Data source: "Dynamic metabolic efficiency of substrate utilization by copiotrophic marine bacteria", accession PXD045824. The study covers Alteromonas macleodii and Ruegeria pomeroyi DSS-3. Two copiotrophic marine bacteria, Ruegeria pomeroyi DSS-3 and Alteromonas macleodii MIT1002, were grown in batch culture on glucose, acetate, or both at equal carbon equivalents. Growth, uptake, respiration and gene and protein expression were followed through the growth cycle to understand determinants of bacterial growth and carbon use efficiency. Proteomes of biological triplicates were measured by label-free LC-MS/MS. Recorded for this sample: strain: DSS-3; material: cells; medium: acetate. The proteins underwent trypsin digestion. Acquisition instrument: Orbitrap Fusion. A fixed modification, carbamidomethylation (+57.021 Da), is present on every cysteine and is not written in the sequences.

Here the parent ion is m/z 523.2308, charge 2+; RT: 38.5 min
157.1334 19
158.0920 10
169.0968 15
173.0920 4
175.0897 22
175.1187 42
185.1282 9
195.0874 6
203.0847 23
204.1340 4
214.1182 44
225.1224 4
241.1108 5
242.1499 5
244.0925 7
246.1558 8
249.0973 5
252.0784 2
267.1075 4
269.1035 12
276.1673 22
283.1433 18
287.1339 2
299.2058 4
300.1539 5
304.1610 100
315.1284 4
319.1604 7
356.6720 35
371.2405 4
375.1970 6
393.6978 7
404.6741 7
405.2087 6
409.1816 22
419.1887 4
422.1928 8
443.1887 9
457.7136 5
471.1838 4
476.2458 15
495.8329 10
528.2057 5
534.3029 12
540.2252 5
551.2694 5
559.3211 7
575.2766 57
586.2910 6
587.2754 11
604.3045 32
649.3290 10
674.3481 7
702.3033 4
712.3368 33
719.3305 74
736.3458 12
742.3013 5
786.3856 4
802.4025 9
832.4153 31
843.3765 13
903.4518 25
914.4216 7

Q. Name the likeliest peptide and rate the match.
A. MAMHGVDER - 99%

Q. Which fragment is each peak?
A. y1 +R 175.1187, y2 +E 304.1610, y3 +D 419.1887, y5 +GV 575.2766, y6 +H 712.3368, y6^2+ 356.6720, y7 +M 843.3765, y7^2+ 422.1928, y8 +A 914.4216, y8^2+ 457.7136, b2 +MA 203.0847, b4 +MH 471.1838, b5 +G 528.2057, b7 +VD 742.3013, y1-NH3 158.0920, y2-NH3 287.1339, a2 175.0897, a4 443.1887, int HG 195.0874, int HGVD 409.1816
Looks chimeric with: AAALDQAETR (2+), giving b3 214.1182, y2 276.1673, y3 405.2087, y4 476.2458, y5 604.3045, y6 719.3305, y7 832.4153, y8 903.4518